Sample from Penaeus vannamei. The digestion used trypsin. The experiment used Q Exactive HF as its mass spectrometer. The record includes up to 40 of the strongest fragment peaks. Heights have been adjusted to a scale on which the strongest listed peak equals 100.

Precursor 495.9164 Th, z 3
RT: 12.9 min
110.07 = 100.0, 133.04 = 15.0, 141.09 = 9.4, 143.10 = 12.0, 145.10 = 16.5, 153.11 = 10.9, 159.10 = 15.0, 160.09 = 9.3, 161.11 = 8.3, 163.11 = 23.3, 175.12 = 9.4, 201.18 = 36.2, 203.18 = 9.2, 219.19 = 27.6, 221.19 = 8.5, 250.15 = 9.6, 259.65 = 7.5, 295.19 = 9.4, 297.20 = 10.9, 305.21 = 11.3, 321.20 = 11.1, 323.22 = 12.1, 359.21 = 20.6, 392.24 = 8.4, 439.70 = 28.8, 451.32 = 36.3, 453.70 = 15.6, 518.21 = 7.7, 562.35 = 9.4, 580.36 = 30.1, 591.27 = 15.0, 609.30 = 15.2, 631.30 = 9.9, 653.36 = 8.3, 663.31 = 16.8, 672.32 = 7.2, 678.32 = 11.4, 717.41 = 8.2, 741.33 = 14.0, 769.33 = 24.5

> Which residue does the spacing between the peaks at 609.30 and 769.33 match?
A difference of 160.03 is observed; it matches cysteine (C) with carbamidomethylation, residue mass 160.03.

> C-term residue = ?
Residue: lysine (K).

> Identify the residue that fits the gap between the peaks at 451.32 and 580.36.
The gap amounts to 129.04; the matching residue is glutamate (E) at residue mass 129.04.

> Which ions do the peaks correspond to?
y1 451.32, y2 580.36, y3 717.41, y3(2+) 359.21, b1 392.24, b3 609.30, b4 769.33, b5(2+) 453.70, b6(2+) 518.21, y2-H2O 562.35, a4 741.33, immonium H 110.07, immonium C(cam) 133.04, whole tag 305.21

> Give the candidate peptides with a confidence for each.
- (+304.21)-SC(+57.02)GC(+57.02)HEK(+304.21) | confident

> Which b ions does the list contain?
b1, b3, b4, b5 and b6.

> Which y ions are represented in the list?
y1, y2 and y3.